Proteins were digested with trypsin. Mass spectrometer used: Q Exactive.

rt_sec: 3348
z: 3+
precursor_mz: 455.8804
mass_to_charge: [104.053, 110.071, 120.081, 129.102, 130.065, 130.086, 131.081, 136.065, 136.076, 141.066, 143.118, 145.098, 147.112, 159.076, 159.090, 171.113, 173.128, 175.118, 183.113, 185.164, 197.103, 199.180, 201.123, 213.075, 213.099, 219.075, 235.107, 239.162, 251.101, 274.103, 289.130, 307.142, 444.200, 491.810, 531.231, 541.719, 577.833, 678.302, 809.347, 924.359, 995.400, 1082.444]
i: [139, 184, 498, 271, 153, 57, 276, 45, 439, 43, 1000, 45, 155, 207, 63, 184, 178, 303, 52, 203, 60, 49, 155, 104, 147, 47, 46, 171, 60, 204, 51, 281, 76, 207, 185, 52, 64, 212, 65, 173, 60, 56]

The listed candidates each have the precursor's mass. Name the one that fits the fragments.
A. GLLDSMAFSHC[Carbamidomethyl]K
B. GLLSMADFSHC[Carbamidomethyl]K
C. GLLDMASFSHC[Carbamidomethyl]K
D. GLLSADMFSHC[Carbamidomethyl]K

The answer is D. Totals of matched b and y ions: 8 for A, 9 for B, 8 for C and 11 for D.

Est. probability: 99%
Interpreted peaks: {"imm. M": 104.053, "imm. H": 110.071, "imm. F": 120.081, "y1-H2O": 129.102, "y1-NH3": 130.086, "SA-CO internal": 131.081, "SA-H2O internal": 141.066, "a2": 143.118, "y1": 147.112, "SA internal": 159.076, "b2": 171.113, "LS-CO internal": 173.128, "LS-H2O internal": 183.113, "LS internal": 201.123, "FS internal": 235.107, "SAD internal": 274.103, "y2-H2O": 289.130, "y2": 307.142, "y3": 444.200, "y4": 531.231, "y9(2+)": 541.719, "y5": 678.302, "y6": 809.347, "y7": 924.359, "y8": 995.400, "y9": 1082.444}